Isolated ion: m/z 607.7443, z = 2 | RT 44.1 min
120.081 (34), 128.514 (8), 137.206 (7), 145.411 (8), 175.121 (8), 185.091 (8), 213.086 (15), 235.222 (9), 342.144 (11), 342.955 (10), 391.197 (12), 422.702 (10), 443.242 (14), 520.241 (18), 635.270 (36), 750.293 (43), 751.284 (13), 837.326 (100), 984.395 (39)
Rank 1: ETFSDDESER
Confidence: firm
Mods: none; Elemental formula: C48H71N13O24; Error: +0.5 ppm; Backbone bonds with an ion: 7 of 9; Neutral mass: 1213.474 Da; Order taken from the database: E1-T2, S8-E9
What each peak is: 120.081 is immonium F; 175.121 is y1; 213.086 is b2-H2O; 391.197 is y3; 520.241 is y4; 635.270 is y5; 750.293 is y6; 837.326 is y7; 984.395 is y8

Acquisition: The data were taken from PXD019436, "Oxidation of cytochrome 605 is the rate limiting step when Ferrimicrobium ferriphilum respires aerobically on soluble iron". The sample was taken from Ferrimicrobium acidiphilum DSM 19497. Experimental condition: strain: DSM 19497; material: cells. Protein cleavage by trypsin. Instrument and fragmentation method: Orbitrap Fusion, HCD.